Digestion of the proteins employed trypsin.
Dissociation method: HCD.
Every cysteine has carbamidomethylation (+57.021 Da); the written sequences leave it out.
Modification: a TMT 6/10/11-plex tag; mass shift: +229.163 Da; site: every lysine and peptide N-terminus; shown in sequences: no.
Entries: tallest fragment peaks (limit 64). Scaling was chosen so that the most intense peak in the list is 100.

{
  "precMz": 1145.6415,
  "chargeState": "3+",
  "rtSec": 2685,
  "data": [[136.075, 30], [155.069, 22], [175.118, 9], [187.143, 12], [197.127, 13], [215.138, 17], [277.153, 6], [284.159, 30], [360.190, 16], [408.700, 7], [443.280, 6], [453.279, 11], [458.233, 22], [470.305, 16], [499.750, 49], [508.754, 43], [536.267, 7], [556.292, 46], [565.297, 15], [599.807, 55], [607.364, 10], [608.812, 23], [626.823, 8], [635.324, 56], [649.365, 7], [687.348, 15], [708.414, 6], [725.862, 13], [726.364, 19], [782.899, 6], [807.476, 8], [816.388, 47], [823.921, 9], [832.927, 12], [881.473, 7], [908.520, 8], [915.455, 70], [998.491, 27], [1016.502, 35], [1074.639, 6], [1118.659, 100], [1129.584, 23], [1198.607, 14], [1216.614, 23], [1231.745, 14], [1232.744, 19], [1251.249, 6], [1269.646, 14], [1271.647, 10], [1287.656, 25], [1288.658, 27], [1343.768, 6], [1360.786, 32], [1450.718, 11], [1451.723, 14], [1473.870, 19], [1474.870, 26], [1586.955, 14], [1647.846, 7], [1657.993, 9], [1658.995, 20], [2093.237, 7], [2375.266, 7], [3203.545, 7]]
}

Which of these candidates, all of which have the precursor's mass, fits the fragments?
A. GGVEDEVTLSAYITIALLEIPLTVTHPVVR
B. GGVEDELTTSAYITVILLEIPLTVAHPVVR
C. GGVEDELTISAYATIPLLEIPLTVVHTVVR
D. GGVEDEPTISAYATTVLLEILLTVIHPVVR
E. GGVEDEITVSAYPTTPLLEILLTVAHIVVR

Option A, GGVEDEVTLSAYITIALLEIPLTVTHPVVR. A count of matched b and y ions gives 22 for A, 6 for B, 4 for C, 6 for D and 9 for E.

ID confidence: 99%
Fragment annotation: {"y1": 175.12, "y4": 470.31, "y5": 607.36, "y6": 708.41, "y7": 807.48, "y8": 908.52, "y10": 1118.66, "y11": 1231.75, "y12": 1360.79, "y13": 1473.87, "y14": 1586.96, "y15": 1657.99, "y19(2+)": 1074.64, "b3": 443.28, "b5": 687.35, "b6": 816.39, "b7": 915.46, "b8": 1016.50, "b9": 1129.58, "b10": 1216.61, "b11": 1287.66, "b12": 1450.72, "y4-NH3": 453.28, "y12-NH3": 1343.77, "b8-H2O": 998.49, "b10-H2O": 1198.61, "b11-H2O": 1269.65, "internal TL-CO": 187.14, "internal PV": 197.13, "internal TL": 215.14, "internal YI": 277.15, "internal PLTVTH": 649.37, "immonium Y": 136.08, "y11 13C": 1232.74, "b11 13C": 1288.66, "b12 13C": 1451.72, "y13 13C": 1474.87}